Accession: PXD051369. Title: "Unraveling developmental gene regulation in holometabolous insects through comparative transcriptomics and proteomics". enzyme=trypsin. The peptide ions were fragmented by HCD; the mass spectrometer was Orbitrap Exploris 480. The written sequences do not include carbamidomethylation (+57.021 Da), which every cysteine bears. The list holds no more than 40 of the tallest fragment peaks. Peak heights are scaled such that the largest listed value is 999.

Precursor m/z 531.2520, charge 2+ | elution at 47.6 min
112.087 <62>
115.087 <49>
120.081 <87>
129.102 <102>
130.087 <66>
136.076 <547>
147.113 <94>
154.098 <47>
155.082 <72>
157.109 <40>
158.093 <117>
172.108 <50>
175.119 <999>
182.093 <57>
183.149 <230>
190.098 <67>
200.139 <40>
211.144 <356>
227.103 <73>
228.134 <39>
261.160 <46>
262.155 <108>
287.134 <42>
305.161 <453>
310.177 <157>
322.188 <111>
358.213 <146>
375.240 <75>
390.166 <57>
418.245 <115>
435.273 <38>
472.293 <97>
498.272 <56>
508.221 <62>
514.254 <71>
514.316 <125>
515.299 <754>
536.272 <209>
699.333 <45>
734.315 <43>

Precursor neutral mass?
In daltons, 1060.489, from (m/z − 1.00728) × 2.

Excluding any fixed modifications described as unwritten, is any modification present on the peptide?
Modifications to report: none.

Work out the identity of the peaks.
147.113: y1, 310.177: y2, 536.272: y4, 699.333: y5, 129.102: y1-H2O, 130.087: y1-NH3, 182.093: b2-H2O, 508.221: b4-H2O, 734.315: b6-H2O, 172.108: a2, 390.166: int(YPE), 136.076: Y immonium

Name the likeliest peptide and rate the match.
* QAYYPEYK, high, 99%

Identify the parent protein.
Vitellogenin (VG, Q27309), residues 1651 to 1658; the same sequence is also encoded elsewhere (other genes: 1).